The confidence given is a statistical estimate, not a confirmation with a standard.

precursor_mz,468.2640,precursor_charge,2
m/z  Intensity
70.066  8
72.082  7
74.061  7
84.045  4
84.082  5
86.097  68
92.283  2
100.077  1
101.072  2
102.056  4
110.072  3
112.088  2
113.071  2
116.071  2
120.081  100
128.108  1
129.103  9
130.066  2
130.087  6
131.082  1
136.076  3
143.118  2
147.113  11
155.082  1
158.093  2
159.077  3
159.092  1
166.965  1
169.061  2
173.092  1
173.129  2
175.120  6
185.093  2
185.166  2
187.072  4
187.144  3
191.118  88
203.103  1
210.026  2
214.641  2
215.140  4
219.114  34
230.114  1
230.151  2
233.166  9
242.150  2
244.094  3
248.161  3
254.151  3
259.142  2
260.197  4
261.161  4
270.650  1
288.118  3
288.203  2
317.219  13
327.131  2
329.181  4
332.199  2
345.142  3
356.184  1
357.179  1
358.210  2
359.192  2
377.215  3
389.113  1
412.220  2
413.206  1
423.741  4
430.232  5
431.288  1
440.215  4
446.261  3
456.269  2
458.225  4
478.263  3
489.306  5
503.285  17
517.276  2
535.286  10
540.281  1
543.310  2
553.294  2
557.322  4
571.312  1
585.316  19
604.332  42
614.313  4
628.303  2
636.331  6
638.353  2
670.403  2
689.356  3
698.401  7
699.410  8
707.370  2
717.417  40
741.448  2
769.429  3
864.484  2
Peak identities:
147.11 y(1) +K
260.20 y(2) +L
317.22 y(3) +G
446.26 y(4) +E
503.29 y(5) +G
604.33 y(6) +T
717.42 y(7) +L
864.48 y(8) +F
219.11 b(2) +AF
332.20 b(3) +L
129.10 y(1)-H2O
130.09 y(1)-NH3
699.41 y(7)-H2O
423.74 y(8)-H2O++
191.12 a(2)
131.08 internal TG-CO
159.08 internal TG
169.06 internal GE-H2O
187.07 internal GE
187.14 internal LT-CO
215.14 internal LT
233.17 internal FL-CO
244.09 internal GEG
261.16 internal FL
288.12 internal TGE
345.14 internal TGEG
357.18 internal GEGL
74.06 T immonium
84.05 E-H2O immonium
84.08 K-NH3 immonium
86.10 L/I immonium
102.06 E immonium
120.08 F immonium
Likeliest peptide: AFLTGEGLK (99%)
Chemical formula: C43H70N10O13
Share of listed intensity explained: 73%
Protein: Imidazole glycerol phosphate synthase hisHF (FUG_LOCUS179030, A0A2H3GXZ0)
Residues: 202-210
Neutral mass: 934.513 Da

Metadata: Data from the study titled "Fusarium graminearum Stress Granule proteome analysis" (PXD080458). The biological material was derived from Fusarium graminearum. Digestion protease: trypsin. The experiment used Q Exactive as its mass spectrometer.